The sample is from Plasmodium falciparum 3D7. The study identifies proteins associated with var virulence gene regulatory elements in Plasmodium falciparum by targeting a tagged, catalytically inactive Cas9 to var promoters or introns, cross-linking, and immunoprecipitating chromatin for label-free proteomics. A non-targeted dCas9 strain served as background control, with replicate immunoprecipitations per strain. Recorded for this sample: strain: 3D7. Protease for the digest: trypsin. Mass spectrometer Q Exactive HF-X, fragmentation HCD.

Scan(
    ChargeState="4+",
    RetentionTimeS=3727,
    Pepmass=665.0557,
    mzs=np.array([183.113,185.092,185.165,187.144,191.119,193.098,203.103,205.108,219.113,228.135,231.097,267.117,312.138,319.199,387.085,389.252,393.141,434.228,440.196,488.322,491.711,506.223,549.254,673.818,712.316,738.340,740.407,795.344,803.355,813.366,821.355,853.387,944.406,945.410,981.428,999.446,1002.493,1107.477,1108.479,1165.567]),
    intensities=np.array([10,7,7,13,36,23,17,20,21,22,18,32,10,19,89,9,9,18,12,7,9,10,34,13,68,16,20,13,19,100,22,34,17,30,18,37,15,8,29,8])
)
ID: LNYDMTTITEETNEFDHDVNKK, probability 90%
Elemental formula: C113H173N29O43S | Precursor mass error: -1.0 ppm | Bonds covered: 9 of 21 | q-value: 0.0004 | Organism: Plasmodium falciparum | Neutral mass: 2656.194 Da | Order not fixed by the main ion series: L1-N2, Y3-D4, M5-I8, T9-E10, T12-E14, F15-D16, H17-D18, N20-K22
Peak identities: y3 +NKK 389.252, y4 +V 488.322, y6 +HD 740.407, y8 +FD 1002.493, y11++ +TNE 673.818, y12++ +E 738.340, y14++ +TE 853.387, b2 +LN 228.135, b4 +YD 506.223, b7-H2O 821.355